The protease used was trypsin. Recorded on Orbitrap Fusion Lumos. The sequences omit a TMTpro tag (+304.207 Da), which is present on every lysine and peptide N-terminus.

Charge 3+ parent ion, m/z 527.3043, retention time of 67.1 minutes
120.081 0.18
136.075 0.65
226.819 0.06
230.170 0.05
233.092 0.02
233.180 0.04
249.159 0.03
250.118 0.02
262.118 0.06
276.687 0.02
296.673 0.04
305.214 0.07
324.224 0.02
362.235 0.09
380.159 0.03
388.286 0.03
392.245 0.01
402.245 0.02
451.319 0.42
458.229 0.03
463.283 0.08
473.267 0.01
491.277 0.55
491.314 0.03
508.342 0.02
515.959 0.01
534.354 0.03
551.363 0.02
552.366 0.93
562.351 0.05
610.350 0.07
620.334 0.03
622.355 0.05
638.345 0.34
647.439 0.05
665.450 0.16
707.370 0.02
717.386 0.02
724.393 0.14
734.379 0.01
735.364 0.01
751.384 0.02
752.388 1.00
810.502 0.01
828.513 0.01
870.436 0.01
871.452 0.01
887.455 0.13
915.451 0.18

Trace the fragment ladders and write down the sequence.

The uncharged mass of the precursor at m/z 527.3043 (3+) is 1578.891 Da.

y ions read from the C-terminal end; the starting point is water plus a proton (19.018):
y1 451.319: +432.301 = K(+304.21)
y2 552.366: +101.047 = T
y3 665.450: +113.084 = L/I
y4 828.513: +163.063 = Y
Final y -> MH+: 751.39 = a gap of unknown composition

Reading the b ions from the N-terminus, with a proton (1.007) as the start:
b1 362.235: +361.228 = G with the terminal +304.21
b2 491.277: +129.042 = E
b3 638.345: +147.068 = F
b4 752.388: +114.043 = N
b5 915.451: +163.063 = Y
The last b ion falls 646.44 short of MH+ minus water, which corresponds to a gap of unknown composition

Answer: the peptide is GEFNYLTK, with calculated mass 1578.890 Da. The steps do not tell L from I, so the letters chosen there are not shown by the ladders.

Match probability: 99%
Fragment annotation: y1 = 451.319 | y2 = 552.366 | y2++ = 276.687 | y3 = 665.450 | y4 = 828.513 | b1 = 362.235 | b2 = 491.277 | b3 = 638.345 | b4 = 752.388 | b5 = 915.451 | y2-H2O = 534.354 | y3-H2O = 647.439 | y3-H2O++ = 324.224 | y4-H2O = 810.502 | b2-H2O = 473.267 | b3-H2O = 620.334 | b4-H2O = 734.379 | b4-NH3 = 735.364 | a2 = 463.283 | a3 = 610.350 | a4 = 724.393 | a5 = 887.455 | FN internal = 262.118 | Imm-F = 120.081 | Imm-Y = 136.075 | cleaved tag = 305.214